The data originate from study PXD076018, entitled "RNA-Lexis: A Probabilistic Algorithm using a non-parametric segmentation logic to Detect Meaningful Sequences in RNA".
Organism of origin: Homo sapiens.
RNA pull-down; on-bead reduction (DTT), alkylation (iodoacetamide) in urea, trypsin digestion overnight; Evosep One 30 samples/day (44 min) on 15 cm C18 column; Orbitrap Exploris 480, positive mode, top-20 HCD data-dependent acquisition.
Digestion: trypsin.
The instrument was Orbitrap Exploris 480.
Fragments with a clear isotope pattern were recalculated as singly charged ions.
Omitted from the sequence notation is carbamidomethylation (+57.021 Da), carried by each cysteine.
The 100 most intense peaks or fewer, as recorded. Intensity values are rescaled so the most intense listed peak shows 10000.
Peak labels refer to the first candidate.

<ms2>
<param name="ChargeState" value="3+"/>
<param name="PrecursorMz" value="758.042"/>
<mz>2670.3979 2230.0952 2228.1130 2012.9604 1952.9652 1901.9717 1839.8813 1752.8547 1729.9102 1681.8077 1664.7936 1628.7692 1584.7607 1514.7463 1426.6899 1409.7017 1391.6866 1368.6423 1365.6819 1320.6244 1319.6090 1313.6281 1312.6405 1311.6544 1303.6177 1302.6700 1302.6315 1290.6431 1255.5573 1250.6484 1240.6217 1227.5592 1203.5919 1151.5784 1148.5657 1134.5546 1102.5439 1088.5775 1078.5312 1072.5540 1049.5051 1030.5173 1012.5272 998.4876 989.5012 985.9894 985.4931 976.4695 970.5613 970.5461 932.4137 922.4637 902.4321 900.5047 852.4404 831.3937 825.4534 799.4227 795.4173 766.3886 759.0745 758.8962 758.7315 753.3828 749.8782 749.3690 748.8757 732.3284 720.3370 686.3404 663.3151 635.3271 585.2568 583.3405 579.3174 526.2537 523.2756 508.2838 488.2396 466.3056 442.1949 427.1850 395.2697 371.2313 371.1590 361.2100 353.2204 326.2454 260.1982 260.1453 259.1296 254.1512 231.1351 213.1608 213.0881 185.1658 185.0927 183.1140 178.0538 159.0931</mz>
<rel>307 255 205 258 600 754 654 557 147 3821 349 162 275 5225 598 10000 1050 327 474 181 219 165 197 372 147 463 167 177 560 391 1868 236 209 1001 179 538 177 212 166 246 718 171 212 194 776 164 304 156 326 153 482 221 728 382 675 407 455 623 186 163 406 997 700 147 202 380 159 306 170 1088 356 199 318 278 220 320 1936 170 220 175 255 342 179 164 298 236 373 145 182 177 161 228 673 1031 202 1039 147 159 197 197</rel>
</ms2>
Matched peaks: -
ID: no reliable match
Measured neutral mass: 2271.104 Da